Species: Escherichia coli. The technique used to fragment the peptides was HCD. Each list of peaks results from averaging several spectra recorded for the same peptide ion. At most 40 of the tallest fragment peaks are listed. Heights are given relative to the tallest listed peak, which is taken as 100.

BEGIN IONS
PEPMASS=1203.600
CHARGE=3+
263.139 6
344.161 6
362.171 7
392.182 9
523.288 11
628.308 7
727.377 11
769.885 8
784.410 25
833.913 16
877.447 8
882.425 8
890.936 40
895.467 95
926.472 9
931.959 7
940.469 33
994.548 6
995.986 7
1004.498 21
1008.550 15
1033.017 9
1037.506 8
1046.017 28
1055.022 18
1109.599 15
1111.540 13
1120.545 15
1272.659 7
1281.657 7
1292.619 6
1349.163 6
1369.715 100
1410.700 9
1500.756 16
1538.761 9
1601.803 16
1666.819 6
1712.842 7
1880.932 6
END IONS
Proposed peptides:
- YVEVHRPLSAEEQQNVQTMPYTLPAGFTQFK (0.99)
Molecular formula: C163H246N42O49S
Share of listed intensity explained: 94%
Backbone bonds with an ion: 20 of 30
From protein: Probable L,D-transpeptidase YnhG (ynhG, P76193)
Identified fragments: y12+ 1369.715, y8+ 895.467, b15++ 890.936, b16++ 940.469, b18-H2O++ 1046.017, b6+ 784.410, b17++ 1004.498, b18++ 1055.022, y14+ 1601.803, y13+ 1500.756, b14++ 833.913, y9+ 1008.550, b19++ 1120.545, y10+ 1109.599, b19-H2O++ 1111.540, y6+ 727.377, y4+ 523.288, b3+ 392.182, b12+ 1410.700, b13+ 1538.761, b13++ 769.885, b15-NH3++ 882.425, int PYT 362.171, b16-NH3++ 931.959, b5+ 628.308, y15-NH3+ 1712.842, b11+ 1281.657, y11+ 1272.659, b17-NH3++ 995.986, b8+ 994.548, int PYT-H2O 344.161, b2+ 263.139, b23-NH3++ 1349.163, b22-NH3++ 1292.619, b14+ 1666.819